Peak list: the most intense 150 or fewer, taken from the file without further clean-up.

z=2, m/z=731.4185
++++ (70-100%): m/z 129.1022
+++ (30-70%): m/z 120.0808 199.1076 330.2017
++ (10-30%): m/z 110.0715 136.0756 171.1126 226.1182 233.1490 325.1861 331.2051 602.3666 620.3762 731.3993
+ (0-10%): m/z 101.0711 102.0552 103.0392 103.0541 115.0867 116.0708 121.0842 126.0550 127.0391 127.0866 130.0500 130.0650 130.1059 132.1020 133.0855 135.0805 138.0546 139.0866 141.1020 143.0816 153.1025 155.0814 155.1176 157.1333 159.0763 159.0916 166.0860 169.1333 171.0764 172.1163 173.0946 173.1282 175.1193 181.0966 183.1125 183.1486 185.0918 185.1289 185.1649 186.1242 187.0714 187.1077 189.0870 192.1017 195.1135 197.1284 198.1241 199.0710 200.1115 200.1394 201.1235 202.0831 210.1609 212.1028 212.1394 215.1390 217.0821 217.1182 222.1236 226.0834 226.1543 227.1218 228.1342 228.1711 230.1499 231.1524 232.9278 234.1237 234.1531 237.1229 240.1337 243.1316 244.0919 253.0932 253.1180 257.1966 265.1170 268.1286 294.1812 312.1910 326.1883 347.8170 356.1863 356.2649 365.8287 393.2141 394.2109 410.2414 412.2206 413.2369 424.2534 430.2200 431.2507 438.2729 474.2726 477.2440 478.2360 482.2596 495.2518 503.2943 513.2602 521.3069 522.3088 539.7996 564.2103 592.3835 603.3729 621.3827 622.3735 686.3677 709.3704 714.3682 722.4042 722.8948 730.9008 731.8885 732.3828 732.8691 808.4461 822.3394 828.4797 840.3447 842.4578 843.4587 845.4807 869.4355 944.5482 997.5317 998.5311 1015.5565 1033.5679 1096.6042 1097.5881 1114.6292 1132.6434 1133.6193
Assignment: YTKKVPQVSTPTL, very high, 99%
Modifications: none
Elemental formula: C67H112N16O20
Monoisotopic mass: 1460.8239 Da
Error: -1.0 ppm
Matched intensity: 33%
Bond coverage: 10 of 12
Source protein: Albumin (ALB, P02768)
Organism: Homo sapiens
Observed mass: 1460.822 Da
Residues the ladder does not order: Y1-T2, P6-Q7
Labelled peaks: 101.0711 -> immonium Q; 132.1020 -> y1; 136.0756 -> immonium Y; 215.1390 -> y2-H2O; 233.1490 -> y2; 234.1531 -> y2 iso1; 237.1229 -> a2; 265.1170 -> b2; 312.1910 -> y3-H2O; 325.1861 -> internal-VPQ; 326.1883 -> internal-VPQ iso1; 330.2017 -> y3; 331.2051 -> y3 iso1; 356.2649 -> internal-KKV; 393.2141 -> b3; 412.2206 -> internal-PQVS; 413.2369 -> y4-H2O; 424.2534 -> internal-VPQV; 431.2507 -> y4; 503.2943 -> b4-H2O; 521.3069 -> b4; 522.3088 -> b4 iso1; 592.3835 -> a5; 602.3666 -> b5-H2O; 603.3729 -> b5-H2O iso1; 620.3762 -> b5; 621.3827 -> b5 iso1; 722.4042 -> prec-H2O^2; 722.8948 -> prec-NH3^2; 842.4578 -> y8; 843.4587 -> y8 iso1; 845.4807 -> b7; 944.5482 -> b8; 1114.6292 -> b10-H2O; 1132.6434 -> b10

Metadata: Source organism: Homo sapiens. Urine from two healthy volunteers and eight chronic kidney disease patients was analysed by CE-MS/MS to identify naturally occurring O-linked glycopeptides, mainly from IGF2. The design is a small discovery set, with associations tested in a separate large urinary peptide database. Sample details: material: urine; method: CE-MS/MS, Orbitrap Velos, positive mode, HCD. Enzyme field: none; sample not digested.